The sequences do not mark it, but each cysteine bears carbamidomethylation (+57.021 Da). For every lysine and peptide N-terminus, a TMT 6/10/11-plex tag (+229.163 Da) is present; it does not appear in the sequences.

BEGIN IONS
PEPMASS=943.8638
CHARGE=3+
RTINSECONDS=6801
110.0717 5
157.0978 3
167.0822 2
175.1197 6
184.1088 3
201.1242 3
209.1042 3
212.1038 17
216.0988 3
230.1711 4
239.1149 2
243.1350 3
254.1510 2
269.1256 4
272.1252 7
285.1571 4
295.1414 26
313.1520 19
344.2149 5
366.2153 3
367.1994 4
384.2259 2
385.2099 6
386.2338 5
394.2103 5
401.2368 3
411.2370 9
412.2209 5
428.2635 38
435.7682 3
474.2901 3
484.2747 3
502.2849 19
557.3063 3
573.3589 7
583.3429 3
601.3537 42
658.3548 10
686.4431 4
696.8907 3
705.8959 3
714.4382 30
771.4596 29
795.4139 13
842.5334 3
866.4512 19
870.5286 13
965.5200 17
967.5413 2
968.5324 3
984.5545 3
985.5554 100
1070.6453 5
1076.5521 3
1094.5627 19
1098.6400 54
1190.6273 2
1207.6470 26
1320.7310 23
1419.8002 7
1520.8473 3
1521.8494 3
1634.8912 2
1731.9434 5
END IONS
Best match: NGTVIGVDLPNTVILEVAHTEPGVR - 0.99
Formula: C122[13C]4H210N33[15N]O39
Error: +3.4 ppm
Share of listed intensity explained: 94%
Backbone bonds with an ion: 22 of 24
Protein match: Elongation factor P (efp, B8FQ76)
Residues: 117-141
Measured neutral mass: 2828.570 Da
Stretches of unproven order: P22-V24
Peak assignments:
110.07 → imm. H
157.10 → int GV
175.12 → y1
184.11 → int PN-CO
201.12 → int TV
209.10 → int AH
212.10 → int PN
216.10 → int NT
230.17 → tag ion
239.11 → int HT
243.14 → int LE
254.15 → int PGV
272.13 → int GVD
295.14 → int PNT-H2O
313.15 → int PNT
344.21 → b1
385.21 → int IGVD
401.24 → b2
411.24 → y4-NH3
412.22 → int PNTV
428.26 → y4
474.29 → a3
484.27 → b3-H2O
502.28 → b3
557.31 → y5
573.36 → a4
583.34 → b4-H2O
601.35 → b4
658.35 → y6
686.44 → a5
714.44 → b5
771.46 → b6
795.41 → y7
842.53 → a7
866.45 → y8
870.53 → b7
965.52 → y9
967.54 → b8-H2O
968.53 → b8-NH3
985.56 → b8
1070.65 → a9
1076.55 → y10-H2O
1094.56 → y10
1098.64 → b9
1190.63 → y11-NH3
1207.65 → y11
1320.73 → y12
1419.80 → y13
1520.85 → y14
1521.85 → y14 isotope
1634.89 → y15
1731.94 → y16

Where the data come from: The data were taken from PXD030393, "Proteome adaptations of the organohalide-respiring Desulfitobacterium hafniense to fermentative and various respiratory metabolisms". This sample is of Desulfitobacterium hafniense DCB-2 origin. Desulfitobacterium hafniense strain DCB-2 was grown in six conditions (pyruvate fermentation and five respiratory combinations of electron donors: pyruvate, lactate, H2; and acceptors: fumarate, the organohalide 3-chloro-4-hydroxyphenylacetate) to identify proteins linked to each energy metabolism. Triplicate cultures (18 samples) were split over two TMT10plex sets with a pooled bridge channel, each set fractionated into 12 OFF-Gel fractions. Conditions of this sample: strain: DCB-2; material: cells; extract: OFF-Gel peptide fraction; fraction: 02. The digesting enzyme was trypsin. The spectra come from Orbitrap Fusion Lumos, and fragmentation was by HCD.